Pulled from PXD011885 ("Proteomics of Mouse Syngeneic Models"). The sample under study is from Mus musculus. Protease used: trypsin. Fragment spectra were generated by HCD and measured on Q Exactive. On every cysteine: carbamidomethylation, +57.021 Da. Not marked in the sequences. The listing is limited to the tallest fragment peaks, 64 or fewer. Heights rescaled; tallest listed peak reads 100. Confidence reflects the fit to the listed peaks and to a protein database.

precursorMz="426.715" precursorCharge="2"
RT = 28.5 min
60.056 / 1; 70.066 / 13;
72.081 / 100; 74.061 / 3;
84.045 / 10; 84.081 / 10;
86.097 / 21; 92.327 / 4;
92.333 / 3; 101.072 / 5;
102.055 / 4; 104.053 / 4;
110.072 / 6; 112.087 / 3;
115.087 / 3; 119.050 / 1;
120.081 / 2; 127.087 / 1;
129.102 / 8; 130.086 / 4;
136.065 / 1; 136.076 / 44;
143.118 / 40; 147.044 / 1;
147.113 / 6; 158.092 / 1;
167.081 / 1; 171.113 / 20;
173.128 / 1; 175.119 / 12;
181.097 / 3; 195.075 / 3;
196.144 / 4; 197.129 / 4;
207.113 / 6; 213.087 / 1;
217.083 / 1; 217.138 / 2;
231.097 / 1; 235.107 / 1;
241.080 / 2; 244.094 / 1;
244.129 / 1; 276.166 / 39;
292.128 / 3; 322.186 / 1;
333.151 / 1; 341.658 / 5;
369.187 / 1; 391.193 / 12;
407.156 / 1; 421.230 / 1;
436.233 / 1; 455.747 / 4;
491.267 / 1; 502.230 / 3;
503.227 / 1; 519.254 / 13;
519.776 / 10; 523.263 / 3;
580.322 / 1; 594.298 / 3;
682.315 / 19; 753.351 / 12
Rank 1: VAYQDTR, very high, 99%
Modified residues: none
Calculated mass: 851.4137 Da
Matched intensity: 71%
Cleavages seen: 6 of 6
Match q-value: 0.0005
Source protein: Nuclear pore membrane glycoprotein 210 (Nup210, Q9QY81)
Residues whose order the peaks leave open: none
Ion assignments: 72.081 is imm V, 74.061 is imm T, 84.045 is imm Q-NH3, 101.072 is imm Q, 112.087 is imm R-NH3, 136.076 is imm Y, 143.118 is a2+, 158.092 is y1-NH3+, 171.113 is b2+, 175.119 is y1+, 207.113 is int. AY-CO, 217.083 is int. DT, 235.107 is int. AY, 244.094 is int. QD, 276.166 is y2+, 292.128 is int. YQ, 333.151 is y5-NH3++, 341.658 is y5++, 391.193 is y3+, 407.156 is int. YQD, 502.230 is y4-NH3+, 519.254 is y4+, 682.315 is y5+, 753.351 is y6+